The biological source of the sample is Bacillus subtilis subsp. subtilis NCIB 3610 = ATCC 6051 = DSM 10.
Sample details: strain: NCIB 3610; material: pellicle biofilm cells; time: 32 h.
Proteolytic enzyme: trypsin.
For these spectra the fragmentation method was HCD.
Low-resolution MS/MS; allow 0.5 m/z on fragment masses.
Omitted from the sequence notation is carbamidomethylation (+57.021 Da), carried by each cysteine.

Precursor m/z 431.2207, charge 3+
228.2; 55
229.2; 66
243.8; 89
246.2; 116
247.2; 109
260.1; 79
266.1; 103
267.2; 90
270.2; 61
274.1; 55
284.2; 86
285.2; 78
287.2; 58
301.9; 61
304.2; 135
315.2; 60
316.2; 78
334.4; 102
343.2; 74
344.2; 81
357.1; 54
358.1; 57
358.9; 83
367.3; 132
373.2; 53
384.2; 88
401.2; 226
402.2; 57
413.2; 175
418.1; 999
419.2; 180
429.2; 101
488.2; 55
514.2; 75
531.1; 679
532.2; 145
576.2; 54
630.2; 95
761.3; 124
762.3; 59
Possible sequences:
1. MKIDSWLNER - very high, 99%
Formula: C56H90N16O17S
Calculated mass: 1290.6391 Da
Share of listed intensity explained: 60%
Source protein: 8-amino-7-oxononanoate synthase 2 (bioF, P53556)
Location: 1-10
Organism: Bacillus subtilis
Neutral mass: 1290.640 Da
Fragment ions:
260.1,b2
266.1,y4 2+
304.2,y2
373.2,b3
401.2,y3-NH3
402.2,y3-NH3 iso1
418.1,y3
419.2,y3 iso1
429.2,b7-NH3 2+ or b7-H2O 2+
488.2,b4
514.2,y4-NH3
531.1,y4
532.2,y4 iso1
761.3,b6
762.3,b6 iso1